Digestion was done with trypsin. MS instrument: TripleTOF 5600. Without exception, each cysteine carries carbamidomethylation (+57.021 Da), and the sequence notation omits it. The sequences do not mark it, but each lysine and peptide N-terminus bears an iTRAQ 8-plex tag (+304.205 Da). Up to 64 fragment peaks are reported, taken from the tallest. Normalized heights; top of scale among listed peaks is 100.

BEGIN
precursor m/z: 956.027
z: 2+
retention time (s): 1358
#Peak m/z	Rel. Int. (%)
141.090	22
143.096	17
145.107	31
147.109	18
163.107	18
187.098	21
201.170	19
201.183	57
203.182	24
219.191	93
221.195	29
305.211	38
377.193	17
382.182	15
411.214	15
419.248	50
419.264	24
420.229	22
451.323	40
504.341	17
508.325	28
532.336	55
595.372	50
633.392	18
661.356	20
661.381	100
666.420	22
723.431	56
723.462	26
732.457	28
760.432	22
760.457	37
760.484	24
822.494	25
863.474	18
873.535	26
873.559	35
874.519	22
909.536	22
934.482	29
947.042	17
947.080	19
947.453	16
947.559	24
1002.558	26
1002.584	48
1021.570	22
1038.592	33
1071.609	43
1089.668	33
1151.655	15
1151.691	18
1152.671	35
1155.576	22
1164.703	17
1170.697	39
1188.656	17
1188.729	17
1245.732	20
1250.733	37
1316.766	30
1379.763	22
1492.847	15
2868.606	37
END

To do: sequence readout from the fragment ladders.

Taking the precursor at m/z 956.027 with its charge of 2+, we get a neutral mass of 1910.039 Da.

Starting from water plus a proton (19.018), the y series reads from the C-terminus:
y1 451.323: +432.305 = K(+304.21)
y3 595.372: +144.049 = possibly G + S
y4 666.420: +71.048 = A
y5 723.431: +57.011 = G
y6 822.494: +99.063 = V
y7 909.536: +87.042 = S
y8 1038.592: +129.056 = E
y10 1250.733: +212.141 = possibly L/I + V
y11 1379.763: +129.030 = E
y12 1492.847: +113.084 = L/I
The last y ion falls 418.20 short of MH+, which corresponds to N with the terminal +304.21

From a start of one proton (1.007), the b ions read from the N-terminal end:
b1 419.248: +418.241 = N with the terminal +304.21
b2 532.336: +113.088 = L/I
b3 661.381: +129.045 = E
b4 760.457: +99.076 = V
b5 873.535: +113.078 = L/I
b6 1002.584: +129.049 = E

These singly charged ions give only part of the sequence: NLEVLESVGA<gap 144.049>K. L is written for L/I.

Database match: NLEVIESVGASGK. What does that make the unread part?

The gap of 144.049 is SG, calculated 144.053.
Total: 1910.093 Da calculated, 1910.039 Da from the precursor.

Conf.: 0.99
Ion assignments: {"451.32": "y1", "595.37": "y3", "666.42": "y4", "723.43": "y5", "822.49": "y6", "909.54": "y7", "1038.59": "y8", "1151.66": "y9", "1250.73": "y10", "1379.76": "y11", "1492.85": "y12", "419.25": "b1", "532.34": "b2", "661.38": "b3", "760.46": "b4", "873.54": "b5", "1002.58": "b6", "1188.66": "b8", "1071.61": "b7-18", "504.34": "a2", "633.39": "a3", "732.46": "a4", "947.04": "prec-18^2", "947.56": "prec-17^2", "305.21": "cleaved tag"}